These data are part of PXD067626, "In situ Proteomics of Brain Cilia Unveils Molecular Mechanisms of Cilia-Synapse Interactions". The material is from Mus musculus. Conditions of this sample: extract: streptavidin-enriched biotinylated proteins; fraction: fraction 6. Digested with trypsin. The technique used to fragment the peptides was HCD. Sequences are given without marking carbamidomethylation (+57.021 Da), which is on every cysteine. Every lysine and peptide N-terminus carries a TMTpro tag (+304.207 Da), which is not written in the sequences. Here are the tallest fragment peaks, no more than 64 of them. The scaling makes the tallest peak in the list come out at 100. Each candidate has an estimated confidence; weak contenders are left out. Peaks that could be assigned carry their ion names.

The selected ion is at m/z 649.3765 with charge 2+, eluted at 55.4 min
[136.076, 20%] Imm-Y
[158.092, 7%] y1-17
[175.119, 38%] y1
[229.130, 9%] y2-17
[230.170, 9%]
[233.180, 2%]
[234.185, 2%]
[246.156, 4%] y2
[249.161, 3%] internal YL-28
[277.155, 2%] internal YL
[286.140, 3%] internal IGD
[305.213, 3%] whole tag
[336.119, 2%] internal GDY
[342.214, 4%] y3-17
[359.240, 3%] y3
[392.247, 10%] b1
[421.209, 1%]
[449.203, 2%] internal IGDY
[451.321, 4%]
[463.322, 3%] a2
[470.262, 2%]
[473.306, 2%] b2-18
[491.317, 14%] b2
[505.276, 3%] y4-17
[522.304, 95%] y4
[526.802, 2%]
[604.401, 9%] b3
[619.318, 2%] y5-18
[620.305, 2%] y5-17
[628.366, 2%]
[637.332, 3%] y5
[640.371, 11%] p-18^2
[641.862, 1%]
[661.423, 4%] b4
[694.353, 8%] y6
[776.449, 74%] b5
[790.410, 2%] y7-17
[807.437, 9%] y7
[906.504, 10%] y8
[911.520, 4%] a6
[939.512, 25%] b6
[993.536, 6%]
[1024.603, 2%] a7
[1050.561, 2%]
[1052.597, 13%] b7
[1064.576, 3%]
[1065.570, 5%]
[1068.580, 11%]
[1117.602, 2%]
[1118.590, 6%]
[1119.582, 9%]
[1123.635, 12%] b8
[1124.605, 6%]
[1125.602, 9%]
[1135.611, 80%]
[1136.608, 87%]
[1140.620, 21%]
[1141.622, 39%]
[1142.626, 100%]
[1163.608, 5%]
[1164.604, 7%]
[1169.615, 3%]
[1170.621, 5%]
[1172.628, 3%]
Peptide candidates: {"SVIGDYLAR": "99%"}
Modified residues: only the fixed ones; Monoisotopic mass: 1296.7362 Da; Backbone bonds with an ion: 8 of 8; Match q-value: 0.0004; Source protein: Nucleolar transcription factor 1 (Ubtf, P25976); Protein's organism: Mus musculus; Residues the ladder does not order: none